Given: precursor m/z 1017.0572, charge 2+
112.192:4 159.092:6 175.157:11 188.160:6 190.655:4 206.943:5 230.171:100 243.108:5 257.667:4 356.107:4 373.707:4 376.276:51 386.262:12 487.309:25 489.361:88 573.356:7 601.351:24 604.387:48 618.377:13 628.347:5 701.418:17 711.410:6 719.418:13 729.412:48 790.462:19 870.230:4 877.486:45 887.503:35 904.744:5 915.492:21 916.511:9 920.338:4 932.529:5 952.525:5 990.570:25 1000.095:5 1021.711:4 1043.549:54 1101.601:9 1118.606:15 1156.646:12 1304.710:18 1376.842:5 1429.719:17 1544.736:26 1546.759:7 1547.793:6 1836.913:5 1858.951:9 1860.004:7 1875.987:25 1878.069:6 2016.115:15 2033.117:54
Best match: EK[TMT6plex]NQWQLSADDLK[TMT6plex]
Chance of being right: 0.98
Modifications: a TMT 6/10/11-plex tag on K2 and a TMT 6/10/11-plex tag on K13 | Mass error: +0.2 ppm
Ions assigned: [(159.092, "Imm-W"), (230.171, "cleaved tag"), (243.108, "int(NQ)"), (376.276, "y1"), (487.309, "b2"), (489.361, "y2"), (573.356, "a3"), (601.351, "b3"), (604.387, "y3"), (701.418, "a4"), (719.418, "y4"), (729.412, "b4"), (790.462, "y5"), (877.486, "y6"), (915.492, "b5"), (990.570, "y7"), (1043.549, "b6"), (1101.601, "y8-NH3"), (1156.646, "b7"), (1304.710, "y9"), (1429.719, "b10"), (2033.117, "prec")]

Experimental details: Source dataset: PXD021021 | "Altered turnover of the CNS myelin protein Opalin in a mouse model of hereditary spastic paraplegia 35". Organism(s): Mus musculus. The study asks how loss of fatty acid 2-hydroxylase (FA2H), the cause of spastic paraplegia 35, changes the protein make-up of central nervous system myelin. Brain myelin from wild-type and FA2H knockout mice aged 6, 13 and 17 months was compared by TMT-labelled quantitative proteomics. Sample details: material: brain myelin; mixed conditions: wild type and FA2H knockout at 6, 13 and 17 months. Proteins were digested with trypsin. Instrument used: LTQ Orbitrap Velos. The software merged each recognised isotope cluster into one peak at charge 1.